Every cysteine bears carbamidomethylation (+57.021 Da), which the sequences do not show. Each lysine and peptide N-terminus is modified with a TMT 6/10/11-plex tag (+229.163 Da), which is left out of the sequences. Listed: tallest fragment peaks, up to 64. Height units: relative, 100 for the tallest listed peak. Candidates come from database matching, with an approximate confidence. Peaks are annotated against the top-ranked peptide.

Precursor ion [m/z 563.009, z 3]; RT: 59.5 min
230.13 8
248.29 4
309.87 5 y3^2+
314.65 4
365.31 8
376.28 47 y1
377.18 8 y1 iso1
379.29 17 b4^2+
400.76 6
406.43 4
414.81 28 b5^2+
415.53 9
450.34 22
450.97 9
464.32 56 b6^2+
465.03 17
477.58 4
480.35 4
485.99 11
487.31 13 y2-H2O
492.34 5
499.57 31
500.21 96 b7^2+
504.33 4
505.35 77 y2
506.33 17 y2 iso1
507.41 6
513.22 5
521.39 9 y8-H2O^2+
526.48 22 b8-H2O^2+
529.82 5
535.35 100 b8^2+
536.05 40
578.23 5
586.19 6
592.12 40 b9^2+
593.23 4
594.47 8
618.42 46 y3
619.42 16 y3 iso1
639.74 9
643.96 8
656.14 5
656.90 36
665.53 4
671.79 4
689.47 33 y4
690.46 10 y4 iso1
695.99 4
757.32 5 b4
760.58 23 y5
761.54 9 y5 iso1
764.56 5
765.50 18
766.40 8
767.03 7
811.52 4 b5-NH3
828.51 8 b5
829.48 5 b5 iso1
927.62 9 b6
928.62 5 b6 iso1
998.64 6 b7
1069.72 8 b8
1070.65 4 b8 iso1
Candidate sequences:
#1 RIEEAVAALEK, probability 0.99
Modified residues: only the fixed ones | Theoretical neutral mass: 1686.0082 Da | Matched intensity: 68% | Bond coverage: 7 of 10 | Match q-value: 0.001 | Taxon: Pelagomonas calceolata | Precursor neutral mass: 1686.005 Da | Order not fixed by the main ion series: R1-E4

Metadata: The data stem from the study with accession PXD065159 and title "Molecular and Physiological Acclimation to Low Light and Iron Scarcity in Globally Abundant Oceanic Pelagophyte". The sample originates from Pelagomonas calceolata. Sample details: strain: CCMP1756; material: cells; medium: Aquil synthetic seawater; mixed conditions: iron replete, deplete and resupply at high and low light, day and night, plus pooled reference; fraction: 10. Proteolysis was carried out with trypsin. Spectra were acquired by CID fragmentation; the instrument was LTQ Orbitrap Velos. Expect fragment mass errors of up to 0.5 m/z.